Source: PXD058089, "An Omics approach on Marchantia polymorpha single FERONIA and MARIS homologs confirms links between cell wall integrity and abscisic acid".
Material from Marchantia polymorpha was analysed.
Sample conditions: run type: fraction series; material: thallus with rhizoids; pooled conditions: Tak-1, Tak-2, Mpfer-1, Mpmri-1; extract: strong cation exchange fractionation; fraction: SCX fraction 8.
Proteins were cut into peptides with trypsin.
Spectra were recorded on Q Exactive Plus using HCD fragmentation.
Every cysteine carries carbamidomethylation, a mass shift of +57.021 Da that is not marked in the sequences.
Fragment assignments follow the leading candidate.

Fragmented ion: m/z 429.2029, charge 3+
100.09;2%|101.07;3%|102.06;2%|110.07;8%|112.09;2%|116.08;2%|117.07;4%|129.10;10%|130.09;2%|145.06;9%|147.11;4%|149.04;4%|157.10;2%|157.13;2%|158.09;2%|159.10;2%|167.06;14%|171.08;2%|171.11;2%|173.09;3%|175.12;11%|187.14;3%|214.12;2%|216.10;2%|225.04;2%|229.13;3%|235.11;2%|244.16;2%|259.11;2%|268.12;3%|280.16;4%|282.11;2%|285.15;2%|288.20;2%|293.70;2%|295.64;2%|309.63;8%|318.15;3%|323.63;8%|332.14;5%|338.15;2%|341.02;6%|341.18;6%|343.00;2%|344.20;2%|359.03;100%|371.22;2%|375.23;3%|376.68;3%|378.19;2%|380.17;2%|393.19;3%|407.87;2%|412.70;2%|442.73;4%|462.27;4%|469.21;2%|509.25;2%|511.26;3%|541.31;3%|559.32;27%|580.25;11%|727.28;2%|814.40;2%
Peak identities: y1 at 175.12 | y2 at 288.20 | y3 at 375.23 | y4 at 462.27 | y5 at 559.32 | y5 2+ at 280.16 | b3 at 338.15 | b6 at 580.25 | b7 at 727.28 | y1-NH3 at 158.09 | y5-H2O at 541.31 | b6-NH3 2+ at 282.11 | a2 at 173.09 | p-CH4SO 3+ at 407.87 | internal HGGQ at 380.17 | imm Q at 101.07 | imm E at 102.06 | imm H at 110.07 | imm R-NH3 at 112.09
Hits: {"AEHGGQM[Oxidation]PSSLR": 0.99}
Chemical formula: C51H84N18O19S
Intensity explained: 28%
Bonds covered: 7 of 11
Precursor neutral mass: 1284.587 Da
Residues the ladder does not order: A1-H3, G4-Q6